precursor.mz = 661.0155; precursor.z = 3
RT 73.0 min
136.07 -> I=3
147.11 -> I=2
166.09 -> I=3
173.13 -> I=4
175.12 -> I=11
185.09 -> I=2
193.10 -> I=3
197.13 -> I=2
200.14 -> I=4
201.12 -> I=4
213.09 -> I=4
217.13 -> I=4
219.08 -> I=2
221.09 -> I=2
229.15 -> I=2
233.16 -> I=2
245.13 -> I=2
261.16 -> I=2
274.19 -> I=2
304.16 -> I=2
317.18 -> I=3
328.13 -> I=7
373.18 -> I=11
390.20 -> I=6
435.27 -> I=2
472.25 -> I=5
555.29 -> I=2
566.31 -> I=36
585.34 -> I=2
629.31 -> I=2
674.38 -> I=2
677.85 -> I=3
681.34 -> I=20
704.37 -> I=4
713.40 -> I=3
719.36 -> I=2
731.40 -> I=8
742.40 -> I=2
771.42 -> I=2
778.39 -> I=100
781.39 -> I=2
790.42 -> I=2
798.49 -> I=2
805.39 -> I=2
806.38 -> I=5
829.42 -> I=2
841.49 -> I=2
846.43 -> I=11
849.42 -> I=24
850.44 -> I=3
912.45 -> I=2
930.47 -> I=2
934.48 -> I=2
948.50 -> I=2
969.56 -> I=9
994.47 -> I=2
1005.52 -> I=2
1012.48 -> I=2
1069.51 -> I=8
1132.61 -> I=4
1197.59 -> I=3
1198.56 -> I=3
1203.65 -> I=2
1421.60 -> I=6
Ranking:
1) AKPFQVLGAGYAPDMFLR (prob. 99%)
Calculated mass: 1980.0291 Da
Matched intensity: 70%
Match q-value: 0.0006
Measured neutral mass: 1980.025 Da
Order taken from the database: A1-K2, P3-L7, F16-L17
Marked peaks: 175.12 [y_1], 185.09 [int(PD-CO)], 193.10 [int(GY-CO)], 200.14 [b_2], 213.09 [int(PD)], 217.13 [int(PF-CO)], 221.09 [int(GY)], 233.16 [int(FL-CO)], 245.13 [int(PF)], 261.16 [int(FL)], 373.18 [int(PFQ)], 435.27 [y_3], 472.25 [int(PFQV)], 555.29 [b_5-NH3], 566.31 [y_4], 585.34 [int(PFQVL)], 681.34 [y_5], 778.39 [y_6], 841.49 [b_8], 849.42 [y_7], 969.56 [b_10], 994.47 [y_8-H2O], 1012.48 [y_8], 1069.51 [y_9], 1132.61 [b_11], 1197.59 [y_11], 1203.65 [b_12]

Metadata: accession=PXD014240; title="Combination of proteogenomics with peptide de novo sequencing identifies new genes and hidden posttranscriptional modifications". The sample was prepared from Sordaria macrospora. Sample conditions: strain: R19027 (wild type); genotype: wild type; genome: PRJNA391581; material: mycelium; time: 7 days; medium: BMM liquid medium; method: trypsin digestion, pH 8. Digestion of the proteins employed trypsin.